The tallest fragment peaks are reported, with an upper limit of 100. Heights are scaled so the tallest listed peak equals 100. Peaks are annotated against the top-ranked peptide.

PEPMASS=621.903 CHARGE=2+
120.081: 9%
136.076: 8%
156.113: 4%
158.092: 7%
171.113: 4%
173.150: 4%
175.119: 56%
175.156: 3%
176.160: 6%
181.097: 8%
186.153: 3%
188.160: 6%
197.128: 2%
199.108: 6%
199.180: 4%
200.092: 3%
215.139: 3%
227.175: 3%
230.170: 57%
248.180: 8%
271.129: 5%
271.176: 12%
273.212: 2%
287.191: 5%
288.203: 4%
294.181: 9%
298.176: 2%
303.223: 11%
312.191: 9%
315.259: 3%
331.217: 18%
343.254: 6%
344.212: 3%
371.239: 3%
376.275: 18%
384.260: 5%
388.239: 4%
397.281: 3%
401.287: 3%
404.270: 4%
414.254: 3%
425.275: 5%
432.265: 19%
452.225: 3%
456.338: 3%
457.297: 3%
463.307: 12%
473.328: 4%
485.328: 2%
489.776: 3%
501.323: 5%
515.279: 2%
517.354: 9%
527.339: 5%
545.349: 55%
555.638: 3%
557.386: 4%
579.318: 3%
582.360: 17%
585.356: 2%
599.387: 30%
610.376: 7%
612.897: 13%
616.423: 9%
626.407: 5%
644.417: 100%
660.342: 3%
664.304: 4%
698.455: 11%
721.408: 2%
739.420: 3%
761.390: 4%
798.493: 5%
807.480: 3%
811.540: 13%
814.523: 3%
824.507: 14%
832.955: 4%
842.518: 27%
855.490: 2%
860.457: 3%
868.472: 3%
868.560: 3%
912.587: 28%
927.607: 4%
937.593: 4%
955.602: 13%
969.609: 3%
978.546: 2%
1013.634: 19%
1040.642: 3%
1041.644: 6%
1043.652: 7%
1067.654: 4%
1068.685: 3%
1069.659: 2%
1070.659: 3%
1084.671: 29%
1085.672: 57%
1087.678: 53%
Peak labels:
175.12 → y1 +R
288.20 → y2 +I
401.29 → y3 +L
599.39 → y5 +PT
698.46 → y6 +V
811.54 → y7 +L
912.59 → y8 +T
331.22 → b1 +[+229.1629]-T
432.27 → b2 +T
545.35 → b3 +L
644.42 → b4 +V
842.52 → b6 +PT
955.60 → b7 +L
1068.69 → b8 +I
158.09 → y1-NH3
271.18 → y2-NH3
384.26 → y3-NH3
582.36 → y5-NH3
414.25 → b2-H2O
527.34 → b3-H2O
626.41 → b4-H2O
824.51 → b6-H2O
937.59 → b7-H2O
303.22 → a1
404.27 → a2
517.35 → a3
616.42 → a4
814.52 → a6
927.61 → a7
612.90 → prec-H2O(2+)
171.11 → internal PT-CO
181.10 → internal PT-H2O
197.13 → internal VP
199.11 → internal PT
199.18 → internal LI-CO
215.14 → internal TL
227.18 → internal LI
294.18 → internal PTL-H2O
298.18 → internal VPT
312.19 → internal PTL
425.28 → internal PTLI
230.17 → tag ion
Top candidate: [+229.1629]-TTLVPTLIR, 0.99
Theoretical neutral mass: 1241.7910 Da
Share of listed intensity explained: 61%

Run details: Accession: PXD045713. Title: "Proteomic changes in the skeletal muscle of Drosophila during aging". Derived from Drosophila melanogaster. Recorded for this sample: run type: fraction series; strain: w1118; material: thorax (skeletal muscle), male; mixed conditions: age 1 week and 8 weeks; fraction: 9. The protease used was trypsin. Instrument = Orbitrap Fusion; fragmentation = HCD.